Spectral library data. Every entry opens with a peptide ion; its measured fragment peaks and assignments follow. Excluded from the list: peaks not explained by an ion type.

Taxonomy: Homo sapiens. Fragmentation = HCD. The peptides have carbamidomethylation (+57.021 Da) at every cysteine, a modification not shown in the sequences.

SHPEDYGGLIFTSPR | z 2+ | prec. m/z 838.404
120.081 109 (F immonium)
136.076 149 (Y immonium)
175.119 107 (y1)
197.103 144 (a2)
199.180 97 (int. LI-CO)
225.098 953 (b2)
227.102 119 (int. PE)
227.176 97 (int. LI)
272.172 58 (y2)
342.130 89 (int. PED)
607.321 54 (y5)
717.355 45 (y13-H2O^2+)
726.363 246 (y13^2+)
829.402 124 (p-H2O^2+)
829.898 138 (p-NH3^2+)
947.528 154 (y9)
1110.598 144 (y10)
1225.624 178 (y11)
1299.603 45 (b12-H2O)
1451.719 1000 (y13)
P(correct): 99%

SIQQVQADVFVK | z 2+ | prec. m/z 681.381
120.082 63 (F immonium)
129.103 95 (y1-H2O)
130.088 131 (y1-NH3)
147.114 241 (y1)
173.130 1000 (a2)
201.125 289 (b2)
246.182 81 (y2)
257.126 459 (int. QQ)
286.142 87 (int. ADV)
311.173 104 (b3-H2O)
329.184 309 (b3)
356.198 63 (int. QQV)
393.252 352 (y3)
414.202 73 (int. VQAD)
457.247 136 (b4)
492.321 110 (y4)
572.317 643 (y10-H2O^2+)
678.391 475 (y6)
789.419 146 (y7-NH3)
806.444 602 (y7)
888.488 84 (y8-NH3)
905.517 441 (y8)
1033.580 332 (y9)
1034.577 381 (y9 13C)
1144.601 114 (y10-NH3)
1161.638 290 (y10)
P(correct): 99%